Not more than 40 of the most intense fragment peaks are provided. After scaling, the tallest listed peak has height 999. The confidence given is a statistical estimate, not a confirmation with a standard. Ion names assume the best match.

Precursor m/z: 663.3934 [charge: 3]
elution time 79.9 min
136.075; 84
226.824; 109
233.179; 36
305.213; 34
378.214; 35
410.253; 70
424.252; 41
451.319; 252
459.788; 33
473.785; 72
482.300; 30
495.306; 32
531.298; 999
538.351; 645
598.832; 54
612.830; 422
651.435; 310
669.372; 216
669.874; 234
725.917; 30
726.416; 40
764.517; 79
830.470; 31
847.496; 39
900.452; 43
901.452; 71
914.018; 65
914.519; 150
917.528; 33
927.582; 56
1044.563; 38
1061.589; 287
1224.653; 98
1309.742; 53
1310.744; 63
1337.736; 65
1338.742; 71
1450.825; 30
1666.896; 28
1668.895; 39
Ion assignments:
mz,ion
451.319,y1
538.351,y2
651.435,y3
764.517,y4
927.582,y5
847.496,b5
424.252,b5^2+
473.785,b6^2+
1061.589,b7
531.298,b7^2+
1224.653,b8
612.830,b8^2+
1337.736,b9
669.372,b9^2+
1450.825,b10
725.917,b10^2+
1310.744,y9-NH3
830.470,b5-NH3
1044.563,b7-NH3
1309.742,a9
136.075,Y immonium
305.213,tag ion
669.874,b9^2+ isotope
726.416,b10^2+ isotope
1338.742,b9 isotope
Putative IDs:
- [+304.2071]-RAQ[+0.9840]SVVDYLISK[+304.2071] (prob. 0.95)
Calculated monoisotopic mass: 1987.1599 Da | Explained intensity: 84% | Cleavages seen: 7 of 11 | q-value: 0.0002 | Observed mass: 1987.158 Da

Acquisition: Digestion enzyme: trypsin. The data come from Orbitrap Fusion Lumos.